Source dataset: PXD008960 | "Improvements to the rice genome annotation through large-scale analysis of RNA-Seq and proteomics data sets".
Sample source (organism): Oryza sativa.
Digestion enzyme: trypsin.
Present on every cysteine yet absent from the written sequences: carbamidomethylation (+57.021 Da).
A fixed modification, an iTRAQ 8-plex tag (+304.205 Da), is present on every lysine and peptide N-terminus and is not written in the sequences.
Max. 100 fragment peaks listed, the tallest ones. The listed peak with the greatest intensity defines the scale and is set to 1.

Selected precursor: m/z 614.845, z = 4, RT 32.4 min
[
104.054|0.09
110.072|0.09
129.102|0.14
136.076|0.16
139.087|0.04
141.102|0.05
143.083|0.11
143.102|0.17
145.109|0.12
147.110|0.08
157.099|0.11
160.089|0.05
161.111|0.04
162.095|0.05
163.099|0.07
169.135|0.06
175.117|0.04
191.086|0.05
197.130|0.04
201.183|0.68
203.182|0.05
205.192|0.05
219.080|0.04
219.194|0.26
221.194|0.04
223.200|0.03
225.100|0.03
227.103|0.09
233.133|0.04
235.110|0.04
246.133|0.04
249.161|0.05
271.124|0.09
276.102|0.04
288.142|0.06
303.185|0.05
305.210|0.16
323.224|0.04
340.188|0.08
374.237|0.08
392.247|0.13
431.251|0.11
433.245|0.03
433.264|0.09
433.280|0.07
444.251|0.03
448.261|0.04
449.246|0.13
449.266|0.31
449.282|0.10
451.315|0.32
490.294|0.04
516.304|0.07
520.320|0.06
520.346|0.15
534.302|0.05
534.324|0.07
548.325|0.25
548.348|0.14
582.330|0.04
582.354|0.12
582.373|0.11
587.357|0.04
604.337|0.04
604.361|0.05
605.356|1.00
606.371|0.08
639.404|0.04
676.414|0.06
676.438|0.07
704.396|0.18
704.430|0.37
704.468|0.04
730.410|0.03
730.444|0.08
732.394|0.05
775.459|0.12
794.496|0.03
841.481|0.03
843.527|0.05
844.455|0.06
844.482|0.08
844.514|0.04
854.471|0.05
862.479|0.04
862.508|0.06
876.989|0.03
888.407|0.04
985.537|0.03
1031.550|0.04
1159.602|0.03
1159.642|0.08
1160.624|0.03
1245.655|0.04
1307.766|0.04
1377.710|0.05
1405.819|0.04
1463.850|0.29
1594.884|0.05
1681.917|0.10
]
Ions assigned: {"451.32": "y1 +K", "582.35": "y2 +M", "794.50": "y4 +LV", "1307.77": "y8", "1463.85": "y10 +GV", "1594.88": "y11 +M", "1681.92": "y12 +S", "876.99": "y13^2 +A", "392.25": "b1 +S", "449.27": "b2 +G", "548.33": "b3 +V", "605.36": "b4 +G", "704.43": "b5 +V", "775.46": "b6 +A", "862.48": "b7 +S", "431.25": "b2-H2O", "587.36": "b4-H2O", "844.48": "b7-H2O", "520.35": "a3", "276.10": "int(SMG)", "340.19": "int(PEL)", "104.05": "immonium M", "305.21": "cleaved tag"}
Rank 1: SGVGVASMGVMRPELVMK
Confidence: almost certain, 99%
PTMs: only the fixed ones | Elemental formula: C92[13C]14H186N28[15N]2O29S3 | Calculated mass: 2455.3575 Da | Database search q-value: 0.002 | Neutral mass: 2455.351 Da | Order not shown by the fragments: G9-V10, M11-E14, L15-V16